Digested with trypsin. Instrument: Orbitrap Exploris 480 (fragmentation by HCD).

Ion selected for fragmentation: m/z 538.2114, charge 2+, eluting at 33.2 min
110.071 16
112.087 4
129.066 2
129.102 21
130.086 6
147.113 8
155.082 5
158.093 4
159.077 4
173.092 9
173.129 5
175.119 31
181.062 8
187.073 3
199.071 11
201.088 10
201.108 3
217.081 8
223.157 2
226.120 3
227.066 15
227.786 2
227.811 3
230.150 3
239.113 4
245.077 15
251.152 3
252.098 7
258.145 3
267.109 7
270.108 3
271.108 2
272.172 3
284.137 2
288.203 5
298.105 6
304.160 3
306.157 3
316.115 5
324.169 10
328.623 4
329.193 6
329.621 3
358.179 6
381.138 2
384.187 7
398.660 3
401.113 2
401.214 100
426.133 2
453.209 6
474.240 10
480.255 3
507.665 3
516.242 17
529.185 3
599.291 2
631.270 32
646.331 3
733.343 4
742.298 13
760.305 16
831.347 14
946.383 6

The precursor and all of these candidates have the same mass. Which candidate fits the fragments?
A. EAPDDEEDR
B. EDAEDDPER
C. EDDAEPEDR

B, sequence EDAEDDPER. The number of matched b and y ions is 3 for A, 10 for B and 5 for C.

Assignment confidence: 99%
Fragment annotation:
  175.119 y1
  304.160 y2
  401.214 y3
  516.242 y4
  631.270 y5
  760.305 y6
  831.347 y7
  946.383 y8
  245.077 b2
  316.115 b3
  158.093 y1-NH3
  384.187 y3-NH3
  742.298 y6-H2O
  227.066 b2-H2O
  298.105 b3-H2O
  217.081 a2
  159.077 internal-DA-CO
  173.092 internal-AE-CO
  187.073 internal-DA
  201.088 internal-AE
  112.087 imm(R-NH3)